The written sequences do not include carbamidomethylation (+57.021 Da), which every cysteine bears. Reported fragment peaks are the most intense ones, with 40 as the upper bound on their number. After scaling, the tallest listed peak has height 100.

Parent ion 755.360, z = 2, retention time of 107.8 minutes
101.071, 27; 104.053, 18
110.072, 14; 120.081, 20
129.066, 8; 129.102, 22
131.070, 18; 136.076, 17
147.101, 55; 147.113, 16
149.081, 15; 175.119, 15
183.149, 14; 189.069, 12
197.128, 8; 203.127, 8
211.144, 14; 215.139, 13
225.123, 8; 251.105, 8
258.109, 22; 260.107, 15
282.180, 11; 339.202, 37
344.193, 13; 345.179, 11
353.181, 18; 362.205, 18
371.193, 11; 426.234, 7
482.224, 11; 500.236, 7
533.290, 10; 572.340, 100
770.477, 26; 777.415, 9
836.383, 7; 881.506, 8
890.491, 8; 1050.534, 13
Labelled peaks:
- 129.102: y1-18
- 104.053: immonium M
- 147.113: y1
- 260.107: b3
- 1050.534: y9
- 189.069: b2
- 533.290: y5
- 777.415: y7
- 890.491: y8
Interpretation: MGAEACLMLSEGIK
Assignment confidence: highly likely, 90%
Mods: only the fixed ones; Chemical formula: C62H108N16O21S3; Calculated mass: 1508.7037 Da; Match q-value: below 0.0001; Protein match: DUF4476 domain-containing protein (CHLRE_10g424600v5, A0A2K3D9F4); Position in protein: 1100-1113; Organism: Chlamydomonas reinhardtii; Observed mass: 1508.705 Da

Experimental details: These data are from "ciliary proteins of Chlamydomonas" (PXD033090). Taxon: Chlamydomonas reinhardtii. Experimental condition: strain: 21gr (CC-1690, mt+); genotype: wild type; material: cilia. The sample was digested using trypsin. The fragmentation method was HCD, and the measurements were made on Q Exactive HF.